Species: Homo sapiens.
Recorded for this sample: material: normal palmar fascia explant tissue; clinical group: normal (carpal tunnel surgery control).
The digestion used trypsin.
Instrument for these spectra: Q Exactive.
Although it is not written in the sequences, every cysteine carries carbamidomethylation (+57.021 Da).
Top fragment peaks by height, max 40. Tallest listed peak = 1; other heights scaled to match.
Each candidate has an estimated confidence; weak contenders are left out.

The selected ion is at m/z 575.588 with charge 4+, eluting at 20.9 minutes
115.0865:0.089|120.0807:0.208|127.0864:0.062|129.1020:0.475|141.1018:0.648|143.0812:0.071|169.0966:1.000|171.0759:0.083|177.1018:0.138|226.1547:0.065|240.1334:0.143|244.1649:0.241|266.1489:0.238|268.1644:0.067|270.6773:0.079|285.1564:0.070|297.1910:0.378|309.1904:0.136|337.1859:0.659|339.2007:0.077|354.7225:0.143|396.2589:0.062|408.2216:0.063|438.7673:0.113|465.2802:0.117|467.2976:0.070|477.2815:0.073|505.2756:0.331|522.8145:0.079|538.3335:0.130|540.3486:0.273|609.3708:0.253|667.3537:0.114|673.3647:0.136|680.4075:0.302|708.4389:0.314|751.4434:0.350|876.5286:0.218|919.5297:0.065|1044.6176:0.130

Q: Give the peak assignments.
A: int APAP at 337.19, y1-H2O at 129.10, int PAK at 297.19, b9 at 751.44, int PAPAPA at 505.28, y7 at 708.44, b8 at 680.41, y5 at 540.35, b7 at 609.37, y2 at 244.16, int PAP at 266.15, y9 at 876.53, int AAP at 240.13, y7²⁺ at 354.72, b6 at 538.33, y11 at 1044.62, int PAPAK at 465.28, y9²⁺ at 438.77, y11²⁺ at 522.81, y5²⁺ at 270.68, int PVAA at 339.20, b5 at 467.30, int AAAA at 285.16, int PVA at 268.16, b11 at 919.53, b2 at 226.15, b4 at 396.26

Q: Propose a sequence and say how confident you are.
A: KPVAAAAAAPAPAPAPAPAPAPAKPK - 99%

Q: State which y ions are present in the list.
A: y2, y5, y7, y9 and y11.

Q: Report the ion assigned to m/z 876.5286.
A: What appears at m/z 876.5286 is y9, namely the last 9 residues (PAPAPAKPK), charge 1+.